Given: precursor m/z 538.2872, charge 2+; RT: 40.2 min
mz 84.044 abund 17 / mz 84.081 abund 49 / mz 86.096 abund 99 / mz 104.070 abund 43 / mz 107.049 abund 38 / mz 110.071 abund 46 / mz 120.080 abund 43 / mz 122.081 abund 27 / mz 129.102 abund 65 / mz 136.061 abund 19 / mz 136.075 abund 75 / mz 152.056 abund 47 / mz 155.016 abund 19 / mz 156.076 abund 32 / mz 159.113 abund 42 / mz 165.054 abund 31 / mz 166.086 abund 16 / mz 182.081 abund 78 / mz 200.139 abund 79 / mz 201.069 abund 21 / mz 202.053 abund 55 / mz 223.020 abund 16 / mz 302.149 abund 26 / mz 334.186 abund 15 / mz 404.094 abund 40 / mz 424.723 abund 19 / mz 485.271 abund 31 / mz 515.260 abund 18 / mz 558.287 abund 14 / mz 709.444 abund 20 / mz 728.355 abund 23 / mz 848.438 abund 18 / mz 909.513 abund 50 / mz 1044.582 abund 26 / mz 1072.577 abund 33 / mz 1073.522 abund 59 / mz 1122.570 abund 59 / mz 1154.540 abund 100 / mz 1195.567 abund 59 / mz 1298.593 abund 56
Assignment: NIPVHPHVY (very likely)
PTMs: none | Molecular formula: C51H74N14O12 | Mass error: -1.1 ppm | Explained intensity: 28% | Bonds covered: 3 of 8 | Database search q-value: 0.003 | Taxon: Homo sapiens | Neutral mass: 1074.560 Da
Peaks accounted for:
182.081: y1
515.260: y4
848.438: y7
424.723: y7^2
200.139: a2
334.186: internal-PVH
86.096: imm L/I
110.071: imm H
136.075: imm Y

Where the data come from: Species listed for the study: Homo sapiens and Human immunodeficiency virus 1. Recorded for this sample: strain: CD4.221-C*12:02; material: B lymphoblastoid cells; treatment: HIV-1 NL4-3 infection; genotype: virus wild type; time: 3 days post infection; extract: HLA class I peptides (W6/32 immunoprecipitation); fraction: even fraction pool. The peptides went into the measurement without being digested by a protease. Tandem mass spectra were obtained on Q Exactive HF.